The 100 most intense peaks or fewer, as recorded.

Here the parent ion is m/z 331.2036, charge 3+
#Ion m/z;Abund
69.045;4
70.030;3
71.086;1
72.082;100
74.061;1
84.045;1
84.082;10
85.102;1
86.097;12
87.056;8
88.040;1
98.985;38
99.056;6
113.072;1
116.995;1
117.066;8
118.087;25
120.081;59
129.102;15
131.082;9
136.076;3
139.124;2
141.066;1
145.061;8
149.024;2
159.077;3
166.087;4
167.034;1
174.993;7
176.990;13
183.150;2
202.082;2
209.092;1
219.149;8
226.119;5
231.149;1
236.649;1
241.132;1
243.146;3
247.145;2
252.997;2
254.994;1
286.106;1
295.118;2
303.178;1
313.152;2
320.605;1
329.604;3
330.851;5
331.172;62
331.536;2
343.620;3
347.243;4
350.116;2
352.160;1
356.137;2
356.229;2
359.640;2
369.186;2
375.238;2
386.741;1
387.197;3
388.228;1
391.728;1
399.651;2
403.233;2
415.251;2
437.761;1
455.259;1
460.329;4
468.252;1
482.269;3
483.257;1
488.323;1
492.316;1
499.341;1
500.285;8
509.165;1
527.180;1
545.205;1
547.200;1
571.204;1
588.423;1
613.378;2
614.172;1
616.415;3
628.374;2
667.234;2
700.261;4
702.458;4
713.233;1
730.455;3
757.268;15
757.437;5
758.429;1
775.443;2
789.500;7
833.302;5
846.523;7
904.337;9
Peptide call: GSNKIKFVV (confidence 0.99)
Elemental formula: C46H78N12O12
Matched intensity: 47%
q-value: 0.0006
Observed mass: 990.589 Da
Residues whose order the peaks leave open: G1-S2, N3-K4
Peak assignments:
mz,ion
72.082,imm. V
84.082,imm. K-NH3
86.097,imm. L/I
87.056,imm. N
117.066,a2+
118.087,y1+
120.081,imm. F
145.061,b2+
202.082,int SN
219.149,int FV-CO
243.146,int NK
247.145,int FV
356.229,int NKI
369.186,b4-H2O+
375.238,int KFV
387.197,b4+
388.228,b7++
437.761,b8++
482.269,b5-H2O+
483.257,b5-NH3+
488.323,int IKFV
492.316,y4+
500.285,b5+
628.374,b6+
757.437,b7-H2O+
758.429,b7-NH3+
775.443,b7+

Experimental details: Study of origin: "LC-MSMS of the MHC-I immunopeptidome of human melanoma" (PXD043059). Sample: Homo sapiens. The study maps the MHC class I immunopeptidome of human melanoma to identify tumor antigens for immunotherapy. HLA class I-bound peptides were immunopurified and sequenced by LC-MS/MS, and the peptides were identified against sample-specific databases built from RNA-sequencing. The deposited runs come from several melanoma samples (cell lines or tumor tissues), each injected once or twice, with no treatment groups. Sample conditions: extract: MHC class I immunoprecipitated peptides. Digestion protocol: none (no protease). Which instrument? orbitrap.